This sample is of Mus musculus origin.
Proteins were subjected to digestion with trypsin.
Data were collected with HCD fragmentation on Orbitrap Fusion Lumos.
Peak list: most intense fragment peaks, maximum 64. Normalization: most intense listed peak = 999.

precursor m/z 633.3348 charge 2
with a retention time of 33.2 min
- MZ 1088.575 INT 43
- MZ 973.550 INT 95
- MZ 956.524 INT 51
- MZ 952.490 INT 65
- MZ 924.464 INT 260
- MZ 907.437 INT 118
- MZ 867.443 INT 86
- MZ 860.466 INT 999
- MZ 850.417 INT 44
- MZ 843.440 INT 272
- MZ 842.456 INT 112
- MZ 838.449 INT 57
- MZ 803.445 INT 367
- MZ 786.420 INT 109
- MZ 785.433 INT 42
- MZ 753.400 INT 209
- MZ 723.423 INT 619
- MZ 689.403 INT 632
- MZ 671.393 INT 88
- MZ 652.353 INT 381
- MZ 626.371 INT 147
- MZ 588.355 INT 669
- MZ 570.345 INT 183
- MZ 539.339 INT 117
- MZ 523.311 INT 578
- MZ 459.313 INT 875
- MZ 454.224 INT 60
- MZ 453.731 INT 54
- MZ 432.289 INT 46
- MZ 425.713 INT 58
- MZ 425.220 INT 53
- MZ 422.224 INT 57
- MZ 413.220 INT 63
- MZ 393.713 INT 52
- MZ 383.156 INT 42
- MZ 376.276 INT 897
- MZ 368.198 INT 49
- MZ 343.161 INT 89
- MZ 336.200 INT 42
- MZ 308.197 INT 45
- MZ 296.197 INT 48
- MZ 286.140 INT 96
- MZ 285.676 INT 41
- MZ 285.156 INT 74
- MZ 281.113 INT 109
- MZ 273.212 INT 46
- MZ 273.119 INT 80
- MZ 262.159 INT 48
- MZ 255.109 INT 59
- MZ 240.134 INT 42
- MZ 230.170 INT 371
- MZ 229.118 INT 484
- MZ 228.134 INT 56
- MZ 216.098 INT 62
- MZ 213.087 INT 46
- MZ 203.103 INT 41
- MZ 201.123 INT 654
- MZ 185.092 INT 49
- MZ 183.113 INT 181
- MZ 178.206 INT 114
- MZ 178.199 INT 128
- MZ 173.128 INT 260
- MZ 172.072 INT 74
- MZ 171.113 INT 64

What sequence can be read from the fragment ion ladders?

Precursor: m/z 633.3348; charge: 2+; neutral mass: 1264.655 Da.

Stepping through the y ions from the C-terminus, beginning from water plus a proton (19.018):
y1 376.276: +357.258 = K(+229.16)
y2 523.311: +147.035 = M(+15.99)
y3 652.353: +129.042 = E
y4 753.400: +101.047 = T
y5 867.443: +114.043 = N
y6 924.464: +57.021 = G
Interval from the last y ion to the full peptide (MH+): 341.20 = an unassigned stretch

Partial sequence: <gap 341.20>GNTEM[Oxidation]K[TMT6plex].

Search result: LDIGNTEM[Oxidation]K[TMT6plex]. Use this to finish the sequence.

341.20: LDI, 341.195 by calculation
Its calculated mass is 1264.654 Da, and the precursor gives 1264.655.

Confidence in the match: confident
Annotated peaks:
860.466 → y6-CH4SO
376.276 → y1
459.313 → y2-CH4SO
588.355 → y3-CH4SO
201.123 → a2
689.403 → y4-CH4SO
523.311 → y2
229.118 → b2
652.353 → y3
230.170 → cleaved tag
803.445 → y5-CH4SO
924.464 → y6
753.400 → y4
907.437 → y6-NH3
286.140 → int(DIG)
973.550 → y7-CH4SO
867.443 → y5
273.119 → int(GNT)
285.156 → int(IGN)
454.224 → y6-NH3(2+)
255.109 → int(GNT-H2O)
425.713 → y5-NH3(2+)
453.731 → y6-H2O(2+)
425.220 → y5-H2O(2+)
368.198 → y4-H2O(2+)
850.417 → y5-NH3
1088.575 → y8-CH4SO